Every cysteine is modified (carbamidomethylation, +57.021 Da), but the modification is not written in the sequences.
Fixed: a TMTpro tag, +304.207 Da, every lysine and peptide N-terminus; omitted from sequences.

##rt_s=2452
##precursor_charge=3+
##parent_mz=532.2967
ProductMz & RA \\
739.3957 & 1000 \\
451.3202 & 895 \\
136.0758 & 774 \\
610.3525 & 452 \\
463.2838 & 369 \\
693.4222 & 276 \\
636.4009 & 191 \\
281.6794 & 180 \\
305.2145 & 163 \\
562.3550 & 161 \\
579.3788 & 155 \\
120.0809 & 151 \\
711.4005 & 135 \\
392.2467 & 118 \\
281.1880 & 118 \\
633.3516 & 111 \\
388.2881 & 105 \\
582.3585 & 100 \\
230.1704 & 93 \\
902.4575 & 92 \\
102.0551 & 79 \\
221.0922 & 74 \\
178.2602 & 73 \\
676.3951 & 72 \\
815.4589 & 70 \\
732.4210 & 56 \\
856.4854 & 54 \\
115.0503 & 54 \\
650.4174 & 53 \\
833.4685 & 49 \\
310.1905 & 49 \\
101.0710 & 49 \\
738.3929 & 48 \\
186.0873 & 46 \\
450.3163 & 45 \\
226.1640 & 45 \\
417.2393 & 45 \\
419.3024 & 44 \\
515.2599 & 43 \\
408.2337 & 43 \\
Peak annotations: 101.0710 imm Q, 102.0551 imm E, 115.0503 internal GG, 120.0809 imm F, 136.0758 imm Y, 186.0873 internal GQ, 221.0922 internal YG, 226.1640 y1++, 281.6794 y2-NH3++, 305.2145 cleaved tag, 310.1905 y3-NH3++, 392.2467 b1, 451.3202 y1, 463.2838 b2, 562.3550 y2-NH3, 579.3788 y2, 582.3585 a3, 610.3525 b3, 636.4009 y3, 676.3951 y4-NH3, 693.4222 y4, 711.4005 a4, 739.3957 b4, 856.4854 y5, 902.4575 b5
Match: SAFEYGGQK [almost certain, 99%]
Modified residues: only the fixed ones | Monoisotopic mass: 1593.8648 Da | Error: +2.2 ppm | Share of listed intensity explained: 85% | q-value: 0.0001 | From protein: Delta-1-pyrroline-5-carboxylate dehydrogenase, mitochondrial (Aldh4a1, Q8CHT0) | Order taken from the database: none
Likely also present: EQAVTLAQK, charge 3, m/z 532.66; its peaks: 633.3516 b3, 650.4174 y3, 732.4210 b4, 833.4685 b5

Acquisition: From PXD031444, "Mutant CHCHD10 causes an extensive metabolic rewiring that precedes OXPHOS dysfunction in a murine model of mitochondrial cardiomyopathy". Species of origin: Mus musculus. Sample conditions: material: heart. The enzyme used for digestion was trypsin. Instrument: Orbitrap Fusion Lumos; fragmentation: HCD.